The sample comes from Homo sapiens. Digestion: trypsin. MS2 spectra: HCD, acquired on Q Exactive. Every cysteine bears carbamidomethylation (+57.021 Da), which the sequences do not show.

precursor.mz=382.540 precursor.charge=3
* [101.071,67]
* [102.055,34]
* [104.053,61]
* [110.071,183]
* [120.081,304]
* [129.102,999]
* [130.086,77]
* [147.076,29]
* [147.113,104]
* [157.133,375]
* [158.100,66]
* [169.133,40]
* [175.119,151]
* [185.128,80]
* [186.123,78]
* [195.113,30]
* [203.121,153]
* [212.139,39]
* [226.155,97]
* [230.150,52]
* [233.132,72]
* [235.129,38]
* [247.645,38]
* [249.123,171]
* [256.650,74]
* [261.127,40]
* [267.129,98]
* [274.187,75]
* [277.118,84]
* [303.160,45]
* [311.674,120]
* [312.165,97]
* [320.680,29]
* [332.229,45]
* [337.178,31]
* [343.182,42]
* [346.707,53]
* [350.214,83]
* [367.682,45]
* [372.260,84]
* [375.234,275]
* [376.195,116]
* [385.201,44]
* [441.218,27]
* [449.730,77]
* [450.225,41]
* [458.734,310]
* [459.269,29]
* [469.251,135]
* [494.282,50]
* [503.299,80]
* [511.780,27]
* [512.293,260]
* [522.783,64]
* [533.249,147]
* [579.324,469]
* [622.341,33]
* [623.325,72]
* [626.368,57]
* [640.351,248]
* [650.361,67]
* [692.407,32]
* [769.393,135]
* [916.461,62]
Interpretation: TKFEQHTVR (0.99)
Modified residues: none
Elemental formula: C50H80N16O15
Taxon: Homo sapiens
Ions assigned: y1 (175.119) | y2 (274.187) | y3 (375.234) | y4 (512.293) | y4^2 (256.650) | y5 (640.351) | y5^2 (320.680) | y6 (769.393) | y6^2 (385.201) | y7 (916.461) | y7^2 (458.734) | y8^2 (522.783) | b2 (230.150) | y4-H2O (494.282) | y4-H2O^2 (247.645) | y5-H2O (622.341) | y5-NH3 (623.325) | y5-H2O^2 (311.674) | y5-NH3^2 (312.165) | y6-H2O^2 (376.195) | y7-H2O^2 (449.730) | y7-NH3^2 (450.225) | b2-H2O (212.139) | int FE-CO (249.123) | int FE (277.118) | immonium Q (101.071) | immonium E (102.055) | immonium H (110.071) | immonium F (120.081)